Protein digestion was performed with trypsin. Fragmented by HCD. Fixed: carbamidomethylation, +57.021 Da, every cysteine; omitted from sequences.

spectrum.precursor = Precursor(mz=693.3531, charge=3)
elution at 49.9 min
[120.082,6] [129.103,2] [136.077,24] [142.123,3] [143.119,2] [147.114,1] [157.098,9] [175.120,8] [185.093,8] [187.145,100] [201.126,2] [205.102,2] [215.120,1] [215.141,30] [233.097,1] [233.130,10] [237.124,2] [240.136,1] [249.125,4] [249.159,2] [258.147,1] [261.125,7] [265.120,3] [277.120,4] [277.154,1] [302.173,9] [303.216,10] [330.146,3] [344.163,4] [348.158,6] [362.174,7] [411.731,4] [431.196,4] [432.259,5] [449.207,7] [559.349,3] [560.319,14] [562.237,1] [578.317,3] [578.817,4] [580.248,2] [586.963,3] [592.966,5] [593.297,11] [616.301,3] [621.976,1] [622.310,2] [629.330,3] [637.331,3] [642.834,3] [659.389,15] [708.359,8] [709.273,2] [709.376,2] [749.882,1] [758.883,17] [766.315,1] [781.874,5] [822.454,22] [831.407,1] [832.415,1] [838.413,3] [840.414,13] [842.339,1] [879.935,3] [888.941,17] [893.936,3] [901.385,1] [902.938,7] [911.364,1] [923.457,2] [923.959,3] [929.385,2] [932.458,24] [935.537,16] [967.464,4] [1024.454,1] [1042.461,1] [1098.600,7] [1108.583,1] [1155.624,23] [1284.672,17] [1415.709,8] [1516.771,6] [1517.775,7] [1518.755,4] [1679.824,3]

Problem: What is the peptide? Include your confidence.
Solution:
#1 TISPYTMEGYLYVQEKR [99%]

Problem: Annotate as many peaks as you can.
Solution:
mz,ion
187.145,a_2
215.141,b_2
136.077,Y immonium
932.458,y_15^2
1155.624,y_9
822.454,y_6
1284.672,y_10
758.883,y_12^2
888.941,y_14^2
935.537,y_7
659.389,y_5
560.319,y_4
840.414,y_13^2
303.216,y_2
233.130,internal PY-28
157.098,internal SP-28
302.173,b_3
1415.709,y_11
175.120,y_1
185.093,internal SP
708.359,y_11^2
449.207,internal SPYT
261.125,internal PY
1098.600,y_8
362.174,internal PYT
1517.775,y_12 isotope
1516.771,y_12
348.158,internal SPY
592.966,y_14^3
432.259,y_3
344.163,internal PYT-18
578.817,y_9^2 isotope
411.731,y_6^2
923.959,y_15-18^2 isotope
330.146,internal SPY-18
578.317,y_9^2
642.834,y_10^2
879.935,y_14-18^2
1679.824,y_13
265.120,internal YT
237.124,internal YT-28
622.310,y_15^3 isotope
205.102,internal TM-28
201.126,internal IS
249.159,internal YL-28
923.457,y_15-18^2
258.147,internal EK
277.154,internal YL
233.097,internal TM
831.407,y_13-18^2
749.882,y_12-18^2
240.136,internal EK-18
621.976,y_15^3